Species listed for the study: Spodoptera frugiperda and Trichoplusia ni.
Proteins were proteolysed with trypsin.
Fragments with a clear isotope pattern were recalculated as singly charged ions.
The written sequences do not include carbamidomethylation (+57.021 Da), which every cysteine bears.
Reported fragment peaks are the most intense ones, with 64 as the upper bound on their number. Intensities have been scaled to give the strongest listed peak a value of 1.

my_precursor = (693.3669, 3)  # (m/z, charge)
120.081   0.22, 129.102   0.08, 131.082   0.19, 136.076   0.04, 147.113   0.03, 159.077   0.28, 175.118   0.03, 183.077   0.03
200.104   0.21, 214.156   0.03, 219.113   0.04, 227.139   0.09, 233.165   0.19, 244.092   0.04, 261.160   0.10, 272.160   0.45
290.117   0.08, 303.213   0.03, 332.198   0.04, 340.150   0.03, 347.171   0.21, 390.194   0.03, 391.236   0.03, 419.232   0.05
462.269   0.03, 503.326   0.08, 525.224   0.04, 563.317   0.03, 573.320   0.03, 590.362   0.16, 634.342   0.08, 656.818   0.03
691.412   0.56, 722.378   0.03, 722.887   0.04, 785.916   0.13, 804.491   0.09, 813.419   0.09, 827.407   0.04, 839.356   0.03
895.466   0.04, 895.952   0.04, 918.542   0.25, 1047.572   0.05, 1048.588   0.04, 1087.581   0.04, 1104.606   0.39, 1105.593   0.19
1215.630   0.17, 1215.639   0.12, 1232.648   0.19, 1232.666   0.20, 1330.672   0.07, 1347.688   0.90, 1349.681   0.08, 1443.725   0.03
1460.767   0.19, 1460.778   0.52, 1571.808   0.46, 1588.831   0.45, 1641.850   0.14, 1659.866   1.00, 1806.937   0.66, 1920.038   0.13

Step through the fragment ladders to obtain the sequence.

The precursor has m/z 693.3669 and charge 3+, which gives a neutral mass of 2077.079 Da.

The y ladder begins at 19.018 (water plus a proton) and is read from the C-terminus:
y1 147.113: +128.095 = K
y2 303.213: +156.100 = R
y4 503.326: +200.113 = a gap that may be L/I + S, or T + V (this step gives no order)
y5 590.362: +87.036 = S
y6 691.412: +101.050 = T
y7 804.491: +113.079 = L/I
y8 918.542: +114.051 = N
y9 1047.572: +129.030 = E
y10 1104.606: +57.034 = G
y11 1232.666: +128.060 = Q
y(n) 1588.831: +356.165 = an unresolved gap
y(n) 1659.866: +71.035 = A
y(n) 1806.937: +147.071 = F
y(n) 1920.038: +113.101 = L/I
Delta mass, final y ion to intact peptide (MH+): 158.05 = an unresolved gap

b-ion series, N-terminus onward, starting at 1.007 (a proton):
b2 159.077: +158.070 = a gap that may be A + S, or G + T (this step gives no order)
b3 272.160: +113.083 = L/I
b4 419.232: +147.072 = F

Putting the steps together: <gap 158.070>LFA<gap 356.165>QGENLTS<gap 200.113>RK. This is not a full sequence. Leu and Ile weigh the same, so both are written L.

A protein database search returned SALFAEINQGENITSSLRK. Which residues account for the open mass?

158.070: SA, 158.069 by calculation
356.165: EIN, 356.170 by calculation
200.113: SL, 200.116 by calculation
Its calculated mass is 2077.080 Da, and the precursor gives 2077.079.

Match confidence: 0.99
Peak labels: [(120.081, "F immonium"), (129.102, "y1-H2O"), (131.082, "a2"), (147.113, "y1"), (159.077, "b2"), (219.113, "int. FA"), (233.165, "int. LF-CO"), (244.092, "int. EN"), (261.160, "int. LF"), (272.160, "b3"), (303.213, "y2"), (332.198, "int. ALF"), (391.236, "a4"), (419.232, "b4"), (503.326, "y4"), (590.362, "y5"), (691.412, "y6"), (785.916, "y14-H2O^2"), (804.491, "y7"), (895.466, "y16-NH3^2"), (918.542, "y8"), (1047.572, "y9"), (1087.581, "y10-NH3"), (1104.606, "y10"), (1215.630, "y11-NH3"), (1232.666, "y11"), (1571.808, "y14-NH3"), (1588.831, "y14"), (1641.850, "y15-H2O"), (1659.866, "y15"), (1806.937, "y16"), (1920.038, "y17")]